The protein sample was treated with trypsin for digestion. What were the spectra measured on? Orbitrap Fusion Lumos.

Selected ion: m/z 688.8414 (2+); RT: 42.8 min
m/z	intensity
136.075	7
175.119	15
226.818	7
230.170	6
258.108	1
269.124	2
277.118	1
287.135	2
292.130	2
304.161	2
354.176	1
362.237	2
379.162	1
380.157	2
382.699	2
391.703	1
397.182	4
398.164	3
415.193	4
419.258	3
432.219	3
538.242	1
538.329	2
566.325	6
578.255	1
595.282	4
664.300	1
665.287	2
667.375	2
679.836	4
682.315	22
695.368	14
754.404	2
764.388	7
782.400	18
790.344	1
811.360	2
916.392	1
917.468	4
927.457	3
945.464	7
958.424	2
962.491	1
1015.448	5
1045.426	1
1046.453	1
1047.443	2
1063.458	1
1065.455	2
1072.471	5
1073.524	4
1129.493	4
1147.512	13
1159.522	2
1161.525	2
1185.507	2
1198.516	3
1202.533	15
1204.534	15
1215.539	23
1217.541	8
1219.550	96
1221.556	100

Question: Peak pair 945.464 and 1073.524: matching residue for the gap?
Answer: Subtraction gives 128.060, which matches the residue mass of glutamine (Q) (128.059).

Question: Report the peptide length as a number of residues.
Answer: It has 9 residues.

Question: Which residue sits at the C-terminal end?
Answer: Arginine, written R.

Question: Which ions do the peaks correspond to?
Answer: y1 175.119; y2 304.161; y3 432.219; y4 595.282; y5 682.315; y6 811.360; y7 958.424; y8 1015.448; b1 362.237; b2 419.258; b3 566.325; b4 695.368; b5 782.400; b6 945.464; b7 1073.524; y2-NH3 287.135; y3-NH3 415.193; y4-NH3 578.255; y5-H2O 664.300; y5-NH3 665.287; b5-H2O 764.388; b6-H2O 927.457; a3 538.329; a4 667.375; a5 754.404; a6 917.468; p-H2O^2 679.836; int SYQ 379.162; imm Y 136.075

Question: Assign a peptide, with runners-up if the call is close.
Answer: (+304.21)-GGFESYQER
Confidence: 0.99

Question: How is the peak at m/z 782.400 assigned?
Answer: m/z 782.400, ion b5, the first 5 residues (GGFES), charge 1+.

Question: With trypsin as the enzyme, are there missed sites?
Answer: Missed sites: 0.

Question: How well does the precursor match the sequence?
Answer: With a calculated m/z of 688.8419, the error comes to -0.8 ppm.

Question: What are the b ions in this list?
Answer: b1, b2, b3, b4, b5, b6 and b7.